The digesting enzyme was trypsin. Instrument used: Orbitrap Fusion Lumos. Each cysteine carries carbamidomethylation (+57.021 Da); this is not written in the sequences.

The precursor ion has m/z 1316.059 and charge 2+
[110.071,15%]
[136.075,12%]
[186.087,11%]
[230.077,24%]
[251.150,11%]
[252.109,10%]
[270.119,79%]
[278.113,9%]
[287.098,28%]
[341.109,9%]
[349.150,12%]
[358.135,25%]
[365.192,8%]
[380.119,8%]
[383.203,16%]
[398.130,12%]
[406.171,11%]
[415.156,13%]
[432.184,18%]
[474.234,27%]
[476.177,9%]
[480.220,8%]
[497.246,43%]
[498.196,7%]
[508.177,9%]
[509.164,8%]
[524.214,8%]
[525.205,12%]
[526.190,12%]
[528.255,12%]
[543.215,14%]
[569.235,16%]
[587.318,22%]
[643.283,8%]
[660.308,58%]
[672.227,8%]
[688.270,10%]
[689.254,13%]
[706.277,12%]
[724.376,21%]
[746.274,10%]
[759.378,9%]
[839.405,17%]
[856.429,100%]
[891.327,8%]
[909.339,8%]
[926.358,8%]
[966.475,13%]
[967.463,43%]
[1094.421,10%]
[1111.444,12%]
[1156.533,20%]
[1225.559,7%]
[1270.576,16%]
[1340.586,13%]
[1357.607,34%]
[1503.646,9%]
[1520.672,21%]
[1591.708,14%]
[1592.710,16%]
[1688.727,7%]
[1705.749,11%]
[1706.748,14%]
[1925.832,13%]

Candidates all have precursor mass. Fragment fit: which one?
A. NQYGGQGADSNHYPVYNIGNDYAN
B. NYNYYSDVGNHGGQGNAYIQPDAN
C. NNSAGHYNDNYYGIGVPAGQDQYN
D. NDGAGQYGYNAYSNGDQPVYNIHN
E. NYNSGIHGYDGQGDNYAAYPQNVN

D
b and y ions matched to peaks: 1 for A, 1 for B, 0 for C, 21 for D and 2 for E.

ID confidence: 99%
Peak annotations: 270.119 y2, 383.203 y3, 497.246 y4, 660.308 y5, 759.378 y6, 856.429 y7, 1156.533 y10, 1270.576 y11, 1357.607 y12, 1520.672 y13, 1591.708 y14, 1705.749 y15, 1925.832 y17, 230.077 b2, 287.098 b3, 358.135 b4, 415.156 b5, 543.215 b6, 706.277 b7, 926.358 b9, 1111.444 b11, 252.109 y2-18, 365.192 y3-18, 480.220 y4-17, 643.283 y5-17, 839.405 y7-17, 967.463 y8-17, 1340.586 y12-17, 1503.646 y13-17, 1688.727 y15-17, 341.109 b4-17, 398.130 b5-17, 525.205 b6-18, 526.190 b6-17, 688.270 b7-18, 689.254 b7-17, 746.274 b8-17, 909.339 b9-17, 1094.421 b11-17, 186.087 int(GQ), 251.150 int(IH), 278.113 int(YN), 349.150 int(GQY), 406.171 int(GQYG), 474.234 int(PVYN), 498.196 int(YGYN), 528.255 int(YNIH), 587.318 int(PVYNI), 724.376 int(PVYNIH), 110.071 Imm-H, 136.075 Imm-Y, 1592.710 y14 iso1, 1706.748 y15 iso1